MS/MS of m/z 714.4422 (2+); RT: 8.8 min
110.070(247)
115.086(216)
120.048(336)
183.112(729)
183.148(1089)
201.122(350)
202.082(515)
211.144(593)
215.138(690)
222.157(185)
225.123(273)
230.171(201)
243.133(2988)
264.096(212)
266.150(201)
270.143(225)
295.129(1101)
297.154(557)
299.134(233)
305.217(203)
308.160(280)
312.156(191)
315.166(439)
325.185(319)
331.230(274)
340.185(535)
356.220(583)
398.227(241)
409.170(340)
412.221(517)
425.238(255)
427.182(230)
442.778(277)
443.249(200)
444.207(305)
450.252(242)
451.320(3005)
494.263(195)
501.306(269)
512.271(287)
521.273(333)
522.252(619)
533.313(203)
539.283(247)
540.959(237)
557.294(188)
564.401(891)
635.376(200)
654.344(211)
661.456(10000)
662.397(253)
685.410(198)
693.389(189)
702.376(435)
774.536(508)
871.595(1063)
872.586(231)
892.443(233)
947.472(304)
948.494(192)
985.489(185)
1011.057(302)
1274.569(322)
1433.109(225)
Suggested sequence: LEISNPIPIK(+304.21) [99%]
Mods: a TMTpro tag on K10
Molecular formula: C60[13C]7H115N13[15N]2O18
Calculated mass: 1426.8720 Da
Share of listed intensity explained: 71%
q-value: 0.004
Species: Homo sapiens
Assigned peaks: 183.112 int IS-H2O | 183.148 int PI-CO | 201.122 int IS | 202.082 int SN | 211.144 int PI | 215.138 a2+ | 225.123 b2-H2O+ | 243.133 b2+ | 297.154 int ISN-H2O | 299.134 int SNP | 315.166 int ISN | 325.185 int NPI | 356.220 b3+ | 412.221 int ISNP | 425.238 b4-H2O+ | 443.249 b4+ | 444.207 int EISN | 451.320 y1+ | 539.283 b5-H2O+ | 557.294 b5+ | 564.401 y2+ | 654.344 b6+ | 661.456 y3+ | 774.536 y4+ | 871.595 y5+

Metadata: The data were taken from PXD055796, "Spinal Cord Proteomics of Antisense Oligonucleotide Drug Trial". The sample was prepared from Homo sapiens. Recorded for this sample: run type: fraction series; material: spinal cord tissue; extract: high-pH reversed-phase peptide fraction; fraction: 87. Digestion: trypsin. Data were collected with HCD fragmentation on Orbitrap Astral.